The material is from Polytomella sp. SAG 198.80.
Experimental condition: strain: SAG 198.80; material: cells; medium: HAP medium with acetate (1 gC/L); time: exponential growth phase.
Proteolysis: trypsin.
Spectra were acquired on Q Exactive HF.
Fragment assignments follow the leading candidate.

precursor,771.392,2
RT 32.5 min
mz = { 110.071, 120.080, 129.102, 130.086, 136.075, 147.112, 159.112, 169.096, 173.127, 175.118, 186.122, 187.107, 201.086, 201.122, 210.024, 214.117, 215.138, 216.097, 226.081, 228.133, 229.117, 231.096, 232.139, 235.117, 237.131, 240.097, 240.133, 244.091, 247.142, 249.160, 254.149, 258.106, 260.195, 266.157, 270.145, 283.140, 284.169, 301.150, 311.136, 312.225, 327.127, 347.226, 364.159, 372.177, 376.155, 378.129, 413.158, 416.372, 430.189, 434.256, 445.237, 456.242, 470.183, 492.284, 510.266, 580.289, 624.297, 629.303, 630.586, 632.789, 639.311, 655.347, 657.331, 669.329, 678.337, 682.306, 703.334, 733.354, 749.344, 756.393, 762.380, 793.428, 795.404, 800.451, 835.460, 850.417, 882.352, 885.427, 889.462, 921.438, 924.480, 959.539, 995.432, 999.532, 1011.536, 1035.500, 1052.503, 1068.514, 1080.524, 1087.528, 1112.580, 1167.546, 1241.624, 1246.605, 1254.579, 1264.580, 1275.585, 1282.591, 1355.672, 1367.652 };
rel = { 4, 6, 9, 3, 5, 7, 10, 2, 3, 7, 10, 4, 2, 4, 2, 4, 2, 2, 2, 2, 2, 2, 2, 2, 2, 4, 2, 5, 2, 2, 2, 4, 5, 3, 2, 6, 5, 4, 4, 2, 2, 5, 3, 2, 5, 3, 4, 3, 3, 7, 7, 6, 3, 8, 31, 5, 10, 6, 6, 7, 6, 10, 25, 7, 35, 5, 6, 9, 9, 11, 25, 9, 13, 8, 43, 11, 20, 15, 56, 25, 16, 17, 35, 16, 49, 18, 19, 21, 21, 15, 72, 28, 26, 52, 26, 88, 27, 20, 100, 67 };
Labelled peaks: nothing assigned
First choice: no peptide assigned
Observed mass: 1540.769 Da